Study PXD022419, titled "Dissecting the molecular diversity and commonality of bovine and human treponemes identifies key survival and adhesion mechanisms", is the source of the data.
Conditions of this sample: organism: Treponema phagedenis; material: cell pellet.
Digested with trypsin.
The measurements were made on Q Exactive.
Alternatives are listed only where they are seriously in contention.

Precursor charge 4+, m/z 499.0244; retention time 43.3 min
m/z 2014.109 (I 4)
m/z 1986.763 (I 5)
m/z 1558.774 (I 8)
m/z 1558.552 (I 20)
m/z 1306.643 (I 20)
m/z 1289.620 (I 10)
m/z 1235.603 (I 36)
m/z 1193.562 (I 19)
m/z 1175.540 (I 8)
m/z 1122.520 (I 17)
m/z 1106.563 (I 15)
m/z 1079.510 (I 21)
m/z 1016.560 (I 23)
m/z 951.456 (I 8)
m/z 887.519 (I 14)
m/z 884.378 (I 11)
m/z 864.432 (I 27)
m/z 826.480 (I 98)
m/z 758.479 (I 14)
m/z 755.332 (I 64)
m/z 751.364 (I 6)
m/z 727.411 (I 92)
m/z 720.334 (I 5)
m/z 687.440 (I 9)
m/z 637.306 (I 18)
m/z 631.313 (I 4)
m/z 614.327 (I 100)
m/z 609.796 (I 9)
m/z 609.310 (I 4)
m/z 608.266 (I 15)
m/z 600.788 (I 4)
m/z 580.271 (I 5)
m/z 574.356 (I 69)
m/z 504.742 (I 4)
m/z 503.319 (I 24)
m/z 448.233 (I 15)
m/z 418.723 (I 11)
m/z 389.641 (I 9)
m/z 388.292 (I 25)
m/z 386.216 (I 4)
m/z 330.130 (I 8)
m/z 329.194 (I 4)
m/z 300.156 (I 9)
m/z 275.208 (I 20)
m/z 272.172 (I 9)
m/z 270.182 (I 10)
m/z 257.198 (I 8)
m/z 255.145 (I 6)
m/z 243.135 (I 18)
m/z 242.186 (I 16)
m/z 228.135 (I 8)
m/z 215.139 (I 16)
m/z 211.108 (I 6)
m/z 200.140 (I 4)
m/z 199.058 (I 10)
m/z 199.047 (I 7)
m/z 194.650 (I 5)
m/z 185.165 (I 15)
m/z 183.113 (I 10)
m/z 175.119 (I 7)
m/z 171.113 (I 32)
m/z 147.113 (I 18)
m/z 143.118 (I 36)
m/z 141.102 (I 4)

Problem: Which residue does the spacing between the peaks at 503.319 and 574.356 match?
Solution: The spacing of 71.037 matches alanine (A), whose residue mass is 71.037.

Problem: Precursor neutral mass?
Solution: 1992.068 Da, from (m/z − 1.00728) × 4.

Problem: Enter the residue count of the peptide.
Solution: 18 amino acid residues.

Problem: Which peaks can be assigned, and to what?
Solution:
147.113 y1
194.650 y3 2+
200.140 a2
211.108 b2-NH3
228.135 b2
257.198 y2-H2O
275.208 y2
300.156 int. IAD
330.130 int. EEA
388.292 y3
503.319 y4
574.356 y5
609.796 b11-NH3 2+
687.440 y6
758.479 y7
864.432 b8
887.519 y8
1016.560 y9
1106.563 b10
1235.603 b11
1289.620 b12-NH3
1306.643 b12

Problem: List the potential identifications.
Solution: INGADKQHIEEAIADLKK (confidence 0.99)
Probable second peptide in the scan: AVVIDINPR [z=2] - b2 171.113, y1 175.119, b3 270.182, y2 272.172, y3 386.216, y5 614.327, y6 727.411, y7 826.480